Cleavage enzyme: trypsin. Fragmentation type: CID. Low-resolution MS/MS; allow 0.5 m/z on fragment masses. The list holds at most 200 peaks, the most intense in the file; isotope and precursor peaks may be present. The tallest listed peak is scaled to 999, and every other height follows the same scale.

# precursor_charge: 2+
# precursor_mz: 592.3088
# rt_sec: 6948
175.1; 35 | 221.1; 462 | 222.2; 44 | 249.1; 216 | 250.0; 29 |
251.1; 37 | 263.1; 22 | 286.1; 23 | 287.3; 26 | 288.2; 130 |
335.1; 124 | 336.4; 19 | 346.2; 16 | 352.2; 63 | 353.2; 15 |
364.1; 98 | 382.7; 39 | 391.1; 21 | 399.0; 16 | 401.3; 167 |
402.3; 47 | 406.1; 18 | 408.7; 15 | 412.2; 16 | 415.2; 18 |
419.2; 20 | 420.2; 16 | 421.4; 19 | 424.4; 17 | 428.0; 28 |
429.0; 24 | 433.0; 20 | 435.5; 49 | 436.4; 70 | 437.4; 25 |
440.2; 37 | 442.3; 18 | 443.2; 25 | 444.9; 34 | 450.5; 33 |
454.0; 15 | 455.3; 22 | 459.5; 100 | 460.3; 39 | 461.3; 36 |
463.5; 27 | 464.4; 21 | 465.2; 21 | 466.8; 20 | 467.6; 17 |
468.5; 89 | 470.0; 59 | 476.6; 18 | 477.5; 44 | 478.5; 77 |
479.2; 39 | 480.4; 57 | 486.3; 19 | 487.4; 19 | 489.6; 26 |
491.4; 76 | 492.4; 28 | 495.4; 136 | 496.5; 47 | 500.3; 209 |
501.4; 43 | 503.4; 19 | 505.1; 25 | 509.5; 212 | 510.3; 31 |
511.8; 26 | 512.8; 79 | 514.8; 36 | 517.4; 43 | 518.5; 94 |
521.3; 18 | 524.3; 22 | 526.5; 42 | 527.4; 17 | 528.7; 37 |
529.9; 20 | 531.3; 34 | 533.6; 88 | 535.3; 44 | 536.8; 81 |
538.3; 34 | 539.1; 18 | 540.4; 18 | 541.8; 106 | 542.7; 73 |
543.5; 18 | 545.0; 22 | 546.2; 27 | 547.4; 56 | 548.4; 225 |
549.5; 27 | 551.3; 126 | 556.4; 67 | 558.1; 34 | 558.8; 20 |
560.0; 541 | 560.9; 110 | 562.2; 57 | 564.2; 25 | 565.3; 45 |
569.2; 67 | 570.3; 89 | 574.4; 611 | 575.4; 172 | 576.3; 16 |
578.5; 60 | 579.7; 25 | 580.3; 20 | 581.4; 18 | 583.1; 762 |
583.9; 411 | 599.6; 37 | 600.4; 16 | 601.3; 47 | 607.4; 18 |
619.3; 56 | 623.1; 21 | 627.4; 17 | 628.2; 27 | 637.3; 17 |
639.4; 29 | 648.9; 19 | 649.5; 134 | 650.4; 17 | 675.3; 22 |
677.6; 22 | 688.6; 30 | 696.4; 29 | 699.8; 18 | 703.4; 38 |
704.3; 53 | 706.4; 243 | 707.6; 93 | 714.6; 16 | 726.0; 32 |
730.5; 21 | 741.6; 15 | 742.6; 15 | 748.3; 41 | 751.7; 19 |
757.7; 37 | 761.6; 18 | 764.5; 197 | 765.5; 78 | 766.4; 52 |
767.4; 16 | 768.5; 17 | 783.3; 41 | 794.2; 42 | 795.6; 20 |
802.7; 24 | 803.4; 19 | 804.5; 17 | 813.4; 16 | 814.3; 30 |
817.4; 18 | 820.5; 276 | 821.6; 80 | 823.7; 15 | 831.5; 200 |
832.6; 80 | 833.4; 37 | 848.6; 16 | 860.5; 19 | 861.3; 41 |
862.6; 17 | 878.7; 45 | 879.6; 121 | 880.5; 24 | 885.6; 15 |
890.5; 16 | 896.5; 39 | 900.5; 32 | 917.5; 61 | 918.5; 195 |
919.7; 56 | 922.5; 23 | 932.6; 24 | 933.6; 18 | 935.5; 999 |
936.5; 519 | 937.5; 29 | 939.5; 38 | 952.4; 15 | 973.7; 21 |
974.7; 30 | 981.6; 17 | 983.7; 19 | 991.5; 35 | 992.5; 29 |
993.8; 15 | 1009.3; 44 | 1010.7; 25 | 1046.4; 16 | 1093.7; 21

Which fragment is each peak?
175.1 -> y1 | 288.2 -> y2 | 401.3 -> y3 | 548.4 -> y4 | 649.5 -> y5 | 706.4 -> y6 | 820.5 -> y7 | 935.5 -> y8 | 468.5 -> y8(2+) | 541.8 -> y9(2+) | 249.1 -> b2 | 364.1 -> b3 | 535.3 -> b5 | 783.3 -> b7 | 531.3 -> y4-NH3 | 917.5 -> y8-H2O | 918.5 -> y8-NH3 | 221.1 -> a2 | 583.1 -> parent-H2O(2+) | 402.3 -> y3 M+1 | 549.5 -> y4 M+1 | 650.4 -> y5 M+1 | 707.6 -> y6 M+1 | 821.6 -> y7 M+1 | 919.7 -> y8-NH3 M+1 | 936.5 -> y8 M+1

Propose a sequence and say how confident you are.
TFDNGTFIIR [0.99]

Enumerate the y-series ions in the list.
y1, y2, y3, y4, y5, y6, y7, y8 and y9.